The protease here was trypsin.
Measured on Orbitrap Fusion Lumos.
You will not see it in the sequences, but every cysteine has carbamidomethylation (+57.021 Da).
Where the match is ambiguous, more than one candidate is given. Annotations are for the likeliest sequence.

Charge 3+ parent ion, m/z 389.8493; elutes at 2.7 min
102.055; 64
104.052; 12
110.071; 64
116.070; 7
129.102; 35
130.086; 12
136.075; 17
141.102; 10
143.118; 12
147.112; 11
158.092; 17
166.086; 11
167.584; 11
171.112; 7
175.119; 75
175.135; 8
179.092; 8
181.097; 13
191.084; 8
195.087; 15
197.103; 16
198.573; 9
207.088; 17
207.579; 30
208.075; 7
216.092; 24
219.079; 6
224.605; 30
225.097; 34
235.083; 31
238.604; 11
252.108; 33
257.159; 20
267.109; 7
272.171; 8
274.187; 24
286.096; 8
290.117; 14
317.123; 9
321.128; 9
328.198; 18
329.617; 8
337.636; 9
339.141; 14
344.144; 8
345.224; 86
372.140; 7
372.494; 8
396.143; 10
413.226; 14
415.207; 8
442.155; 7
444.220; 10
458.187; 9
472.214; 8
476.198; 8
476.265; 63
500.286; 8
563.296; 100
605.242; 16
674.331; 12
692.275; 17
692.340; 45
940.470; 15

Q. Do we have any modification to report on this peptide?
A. Negative.

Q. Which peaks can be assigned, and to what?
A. 102.06: imm. E | 104.05: imm. M | 110.07: imm. H | 143.12: int. AV-CO | 158.09: y1-NH3 | 171.11: int. AV | 175.12: y1 | 191.08: int. SM-CO | 197.10: int. HS-CO | 207.09: int. HS-H2O | 219.08: int. SM | 225.10: int. HS | 235.08: b2-NH3 | 238.60: b4^2 | 252.11: b2 | 257.16: y2-NH3 | 267.11: int. HE | 274.19: y2 | 290.12: int. SMA | 321.13: b3-H2O | 328.20: y3-NH3 | 337.64: b6-H2O^2 | 339.14: b3 | 345.22: y3 | 415.21: y7^2 | 458.19: b4-H2O | 476.20: b4 | 476.27: y4 | 563.30: y5 | 605.24: b5 | 674.33: y6-H2O | 692.28: b6 | 692.34: y6

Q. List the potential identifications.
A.
1. NHSHESMAVR | confident

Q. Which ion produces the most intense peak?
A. m/z 563.296 = y5; the last 5 residues (SMAVR), charge 1+.

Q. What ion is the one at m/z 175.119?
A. m/z 175.119 is assigned as y1, that is, the last residue (R), charge 1+.

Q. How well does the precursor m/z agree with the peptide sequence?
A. We calculate m/z 389.8490, so the error is +0.8 ppm.

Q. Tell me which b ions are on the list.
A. b2, b3, b4, b5 and b6.